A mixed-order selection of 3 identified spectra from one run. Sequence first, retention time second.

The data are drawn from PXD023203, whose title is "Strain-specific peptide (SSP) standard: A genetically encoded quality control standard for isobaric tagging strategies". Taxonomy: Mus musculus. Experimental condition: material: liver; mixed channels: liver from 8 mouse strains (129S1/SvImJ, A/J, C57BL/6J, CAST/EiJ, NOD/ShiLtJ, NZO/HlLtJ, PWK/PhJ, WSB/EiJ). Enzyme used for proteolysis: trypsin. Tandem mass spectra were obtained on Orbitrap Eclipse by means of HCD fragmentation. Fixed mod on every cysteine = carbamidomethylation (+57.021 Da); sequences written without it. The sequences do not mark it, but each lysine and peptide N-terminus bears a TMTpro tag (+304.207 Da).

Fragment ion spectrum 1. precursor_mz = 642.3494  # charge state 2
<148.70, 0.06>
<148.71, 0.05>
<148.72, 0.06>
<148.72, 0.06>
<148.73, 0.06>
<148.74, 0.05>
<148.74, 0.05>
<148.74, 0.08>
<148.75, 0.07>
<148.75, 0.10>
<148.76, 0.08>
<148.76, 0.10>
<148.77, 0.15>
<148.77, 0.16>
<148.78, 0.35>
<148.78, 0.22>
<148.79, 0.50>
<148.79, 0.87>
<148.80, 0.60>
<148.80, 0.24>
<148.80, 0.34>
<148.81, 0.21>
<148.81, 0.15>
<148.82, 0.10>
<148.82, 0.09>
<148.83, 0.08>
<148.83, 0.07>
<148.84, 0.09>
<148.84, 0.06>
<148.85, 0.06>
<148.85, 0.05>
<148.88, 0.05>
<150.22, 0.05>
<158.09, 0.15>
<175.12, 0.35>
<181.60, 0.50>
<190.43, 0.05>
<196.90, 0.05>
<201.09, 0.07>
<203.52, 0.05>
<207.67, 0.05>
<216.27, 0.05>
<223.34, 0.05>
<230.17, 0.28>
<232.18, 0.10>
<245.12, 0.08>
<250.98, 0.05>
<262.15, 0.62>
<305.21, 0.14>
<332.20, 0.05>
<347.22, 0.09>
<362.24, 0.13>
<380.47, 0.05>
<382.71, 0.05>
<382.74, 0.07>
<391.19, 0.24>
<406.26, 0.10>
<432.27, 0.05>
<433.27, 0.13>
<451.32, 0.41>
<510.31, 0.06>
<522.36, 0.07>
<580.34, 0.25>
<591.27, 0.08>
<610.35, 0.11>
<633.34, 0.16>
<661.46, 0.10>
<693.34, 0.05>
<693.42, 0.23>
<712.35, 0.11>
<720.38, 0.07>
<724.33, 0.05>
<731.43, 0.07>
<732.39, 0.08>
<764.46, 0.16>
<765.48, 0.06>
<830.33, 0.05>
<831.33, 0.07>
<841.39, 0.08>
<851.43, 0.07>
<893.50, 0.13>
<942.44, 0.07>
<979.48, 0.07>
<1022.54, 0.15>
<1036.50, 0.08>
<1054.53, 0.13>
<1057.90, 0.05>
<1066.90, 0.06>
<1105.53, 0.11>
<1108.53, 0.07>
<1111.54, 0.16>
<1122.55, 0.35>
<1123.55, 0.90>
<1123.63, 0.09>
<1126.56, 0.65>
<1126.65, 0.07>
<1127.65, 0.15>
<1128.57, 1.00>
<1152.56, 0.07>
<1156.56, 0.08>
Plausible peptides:
* GAFLAEESR (99%)
Peak labels: y1 (175.12) | y2 (262.15) | y3 (391.19) | y5 (591.27) | y7 (851.43) | b1 (362.24) | b2 (433.27) | b3 (580.34) | b4 (693.42) | b5 (764.46) | b6 (893.50) | b7 (1022.54) | y1-17 (158.09) | y2-17 (245.12) | prec-18(2+) (633.34) | cleaved tag (305.21)
Eluted at 39.9 min

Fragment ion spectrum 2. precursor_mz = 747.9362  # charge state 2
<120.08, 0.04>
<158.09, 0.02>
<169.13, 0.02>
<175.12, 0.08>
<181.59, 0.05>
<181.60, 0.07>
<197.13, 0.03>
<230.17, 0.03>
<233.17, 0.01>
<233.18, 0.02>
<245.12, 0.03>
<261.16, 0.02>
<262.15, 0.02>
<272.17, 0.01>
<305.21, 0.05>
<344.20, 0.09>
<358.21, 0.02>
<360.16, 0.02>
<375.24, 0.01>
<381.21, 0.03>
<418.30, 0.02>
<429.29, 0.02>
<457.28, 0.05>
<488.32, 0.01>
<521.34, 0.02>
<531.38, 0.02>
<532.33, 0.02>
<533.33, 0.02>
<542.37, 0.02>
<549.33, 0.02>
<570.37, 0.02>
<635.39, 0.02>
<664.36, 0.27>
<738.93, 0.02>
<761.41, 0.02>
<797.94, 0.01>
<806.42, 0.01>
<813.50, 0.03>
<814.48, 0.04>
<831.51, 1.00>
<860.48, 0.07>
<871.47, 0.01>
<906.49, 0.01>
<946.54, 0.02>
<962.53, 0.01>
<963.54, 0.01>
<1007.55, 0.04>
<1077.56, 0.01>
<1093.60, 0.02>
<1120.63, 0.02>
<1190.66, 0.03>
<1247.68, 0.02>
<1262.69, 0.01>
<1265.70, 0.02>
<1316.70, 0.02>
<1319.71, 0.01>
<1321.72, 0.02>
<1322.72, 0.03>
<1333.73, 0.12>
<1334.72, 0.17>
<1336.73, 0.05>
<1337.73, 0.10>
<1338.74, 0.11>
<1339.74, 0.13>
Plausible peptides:
* PFDPVFILSR (99%)
Peak labels: y1 (175.12) | y2 (262.15) | y3 (375.24) | y4 (488.32) | y5 (635.39) | y7 (831.51) | y8 (946.54) | y9 (1093.60) | b2 (549.33) | b3 (664.36) | b4 (761.41) | b5 (860.48) | b6 (1007.55) | b7 (1120.63) | y1-17 (158.09) | y2-17 (245.12) | y3-17 (358.21) | y7-18 (813.50) | y7-17 (814.48) | a2 (521.34) | prec-18(2+) (738.93) | internal PV-28 (169.13) | internal PV (197.13) | internal FI-28 (233.17) | internal FI (261.16) | internal PVF (344.20) | internal FDP (360.16) | internal PVFI (457.28) | internal PVFIL (570.37) | Imm-F (120.08) | cleaved tag (305.21)
Eluted at 85.9 min

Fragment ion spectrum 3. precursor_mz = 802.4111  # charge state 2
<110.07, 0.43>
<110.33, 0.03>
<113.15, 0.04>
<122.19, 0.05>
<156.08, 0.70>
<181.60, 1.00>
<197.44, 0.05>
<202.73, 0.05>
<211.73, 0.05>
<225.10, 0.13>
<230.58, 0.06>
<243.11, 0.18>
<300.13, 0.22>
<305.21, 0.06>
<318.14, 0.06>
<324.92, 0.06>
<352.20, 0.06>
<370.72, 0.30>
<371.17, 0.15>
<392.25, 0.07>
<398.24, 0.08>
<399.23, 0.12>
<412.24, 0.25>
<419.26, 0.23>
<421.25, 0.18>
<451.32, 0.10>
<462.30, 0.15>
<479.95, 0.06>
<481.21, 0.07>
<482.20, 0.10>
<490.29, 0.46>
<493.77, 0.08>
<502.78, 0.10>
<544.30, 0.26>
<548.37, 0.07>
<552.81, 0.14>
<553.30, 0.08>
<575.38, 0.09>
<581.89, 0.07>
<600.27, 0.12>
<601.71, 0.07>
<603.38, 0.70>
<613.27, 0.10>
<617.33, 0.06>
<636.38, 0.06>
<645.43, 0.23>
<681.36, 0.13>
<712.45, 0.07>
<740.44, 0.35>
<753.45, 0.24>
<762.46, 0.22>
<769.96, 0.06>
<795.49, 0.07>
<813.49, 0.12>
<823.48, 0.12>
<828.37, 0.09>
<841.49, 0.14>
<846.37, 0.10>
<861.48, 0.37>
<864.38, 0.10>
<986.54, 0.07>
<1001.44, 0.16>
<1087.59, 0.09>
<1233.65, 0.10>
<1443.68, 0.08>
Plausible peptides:
* NAIHTYTQAGSH (99%)
Peak labels: y1 (156.08) | y2 (243.11) | y3 (300.13) | y4 (371.17) | y6 (600.27) | y8 (864.38) | y9 (1001.44) | b1 (419.26) | b2 (490.29) | b3 (603.38) | b4 (740.44) | b5 (841.49) | b6(2+) (502.78) | b7(2+) (553.30) | b8 (1233.65) | b8(2+) (617.33) | b10(2+) (681.36) | y2-18 (225.10) | y5-18 (481.21) | y5-17 (482.20) | y8-18 (846.37) | b5-18 (823.48) | b6-18 (986.54) | b6-18(2+) (493.77) | b7-18 (1087.59) | b7-18(2+) (544.30) | a2 (462.30) | a3 (575.38) | a4 (712.45) | a5 (813.49) | internal IHT (352.20) | Imm-H (110.07) | cleaved tag (305.21)
Eluted at 12.6 min